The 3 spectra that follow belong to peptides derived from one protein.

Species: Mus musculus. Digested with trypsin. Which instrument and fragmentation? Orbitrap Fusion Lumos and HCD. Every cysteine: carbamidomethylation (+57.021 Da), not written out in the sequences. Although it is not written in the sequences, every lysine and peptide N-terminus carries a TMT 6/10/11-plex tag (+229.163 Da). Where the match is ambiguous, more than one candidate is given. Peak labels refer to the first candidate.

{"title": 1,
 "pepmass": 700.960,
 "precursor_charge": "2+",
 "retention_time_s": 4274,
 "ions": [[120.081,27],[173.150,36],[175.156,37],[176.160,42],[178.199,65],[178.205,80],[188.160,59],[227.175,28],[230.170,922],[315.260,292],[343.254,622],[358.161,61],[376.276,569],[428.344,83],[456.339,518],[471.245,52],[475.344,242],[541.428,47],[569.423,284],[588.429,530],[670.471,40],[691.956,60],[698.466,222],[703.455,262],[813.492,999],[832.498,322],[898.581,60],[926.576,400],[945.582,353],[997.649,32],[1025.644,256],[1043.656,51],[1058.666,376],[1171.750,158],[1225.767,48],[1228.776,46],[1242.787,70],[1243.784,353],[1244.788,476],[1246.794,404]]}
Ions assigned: internal LL (227.18) | intact tag (230.17) | a1+ (315.26) | b1+ (343.25) | internal LED (358.16) | y1+ (376.28) | a2+ (428.34) | b2+ (456.34) | internal LLED (471.25) | y2+ (475.34) | a3+ (541.43) | b3+ (569.42) | y3+ (588.43) | a4+ (670.47) | parent-H2O++ (691.96) | b4+ (698.47) | y4+ (703.46) | b5+ (813.49) | y5+ (832.50) | a6+ (898.58) | b6+ (926.58) | y6+ (945.58) | a7+ (997.65) | b7+ (1025.64) | y7+ (1058.67)
Plausible peptides:
1) LLLEDLVK, probability 99%

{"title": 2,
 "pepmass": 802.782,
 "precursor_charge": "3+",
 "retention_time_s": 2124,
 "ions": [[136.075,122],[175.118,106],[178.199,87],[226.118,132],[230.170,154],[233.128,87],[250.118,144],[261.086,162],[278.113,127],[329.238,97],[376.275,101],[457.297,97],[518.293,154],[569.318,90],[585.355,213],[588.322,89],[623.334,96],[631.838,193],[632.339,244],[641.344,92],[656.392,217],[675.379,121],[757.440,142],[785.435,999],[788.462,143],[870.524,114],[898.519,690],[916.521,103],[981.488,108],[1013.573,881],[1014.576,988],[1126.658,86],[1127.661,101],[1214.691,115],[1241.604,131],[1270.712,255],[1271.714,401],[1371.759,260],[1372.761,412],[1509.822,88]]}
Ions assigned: y1+ (175.12) | internal PQ (226.12) | intact tag (230.17) | b1+ (329.24) | b2+ (457.30) | b7++ (518.29) | b3+ (585.36) | b9-H2O++ (588.32) | b10-H2O++ (631.84) | b10-H2O++ 13C (632.34) | b4+ (656.39) | y6+ (675.38) | a5+ (757.44) | b5+ (785.44) | y7+ (788.46) | a6+ (870.52) | b6+ (898.52) | y8+ (916.52) | y9+ (1013.57) | y9+ 13C (1014.58) | y10+ (1126.66) | y10+ 13C (1127.66) | y12+ (1270.71) | y13+ (1371.76) | y13+ 13C (1372.76)
Plausible peptides:
1) VQQAELHTGSLPQIQSTALR, probability 99%

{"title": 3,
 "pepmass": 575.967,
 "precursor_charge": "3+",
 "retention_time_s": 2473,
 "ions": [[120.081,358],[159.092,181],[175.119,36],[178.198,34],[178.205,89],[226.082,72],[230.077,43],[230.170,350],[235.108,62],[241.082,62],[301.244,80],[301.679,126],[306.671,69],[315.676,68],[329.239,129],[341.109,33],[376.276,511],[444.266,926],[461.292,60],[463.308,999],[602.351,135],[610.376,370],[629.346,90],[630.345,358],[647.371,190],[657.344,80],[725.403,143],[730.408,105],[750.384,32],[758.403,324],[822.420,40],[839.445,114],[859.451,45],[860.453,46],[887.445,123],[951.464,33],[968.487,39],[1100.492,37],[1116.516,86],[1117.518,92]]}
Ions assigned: imm F (120.08) | imm W (159.09) | internal ND (230.08) | intact tag (230.17) | internal FS (235.11) | a1+ (301.24) | b1+ (329.24) | y1+ (376.28) | b2+ (444.27) | y2+ (463.31) | a3+ (602.35) | y3+ (610.38) | b3+ (630.35) | y4+ (725.40) | a4+ (730.41) | b4+ (758.40) | y5-NH3+ (822.42) | y5+ (839.45) | a5+ (859.45) | a5+ 13C (860.45) | b5+ (887.45) | y6-NH3+ (951.46) | y6+ (968.49) | b7+ (1116.52) | b7+ 13C (1117.52)
Plausible peptides:
1) VDWQENDFSK, probability 99%

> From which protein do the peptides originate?
Acetyl-CoA carboxylase 1 (Acaca, Q5SWU9).